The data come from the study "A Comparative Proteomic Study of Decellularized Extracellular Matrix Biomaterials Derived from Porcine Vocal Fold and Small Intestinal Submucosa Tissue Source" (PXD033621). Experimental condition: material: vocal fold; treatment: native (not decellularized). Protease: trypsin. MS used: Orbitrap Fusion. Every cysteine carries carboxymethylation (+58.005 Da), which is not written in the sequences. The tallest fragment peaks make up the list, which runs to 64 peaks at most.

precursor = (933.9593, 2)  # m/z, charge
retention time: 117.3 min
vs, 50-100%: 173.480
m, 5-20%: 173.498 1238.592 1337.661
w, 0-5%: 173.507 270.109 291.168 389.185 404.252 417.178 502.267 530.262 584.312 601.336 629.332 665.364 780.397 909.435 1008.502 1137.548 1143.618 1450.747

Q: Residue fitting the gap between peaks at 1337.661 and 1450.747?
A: The step is 113.086; leucine or isoleucine (L/I) has residue mass 113.084 and matches it.

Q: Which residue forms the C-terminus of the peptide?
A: Lysine [K].

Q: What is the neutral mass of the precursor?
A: (m/z − 1.00728) × 2 = 1865.904 Da.

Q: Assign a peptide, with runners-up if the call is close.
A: GPDFLVTEVEN[Deamidated]GGFLGSK
ID confidence: confident
Also possible: none

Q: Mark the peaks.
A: 270.109 = b3, 291.168 = y3, 389.185 = a4, 404.252 = y4, 417.178 = b4, 502.267 = a5, 530.262 = b5, 601.336 = a6, 629.332 = b6, 665.364 = y7, 780.397 = y8, 909.435 = y9, 1008.502 = y10, 1137.548 = y11, 1238.592 = y12, 1337.661 = y13, 1450.747 = y14

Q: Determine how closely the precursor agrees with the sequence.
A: Referenced to the computed m/z of 933.9596, the error is -0.4 ppm.

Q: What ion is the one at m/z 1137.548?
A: That peak, m/z 1137.548, is y11: the last 11 residues (EVENGGFLGSK), charge 1+.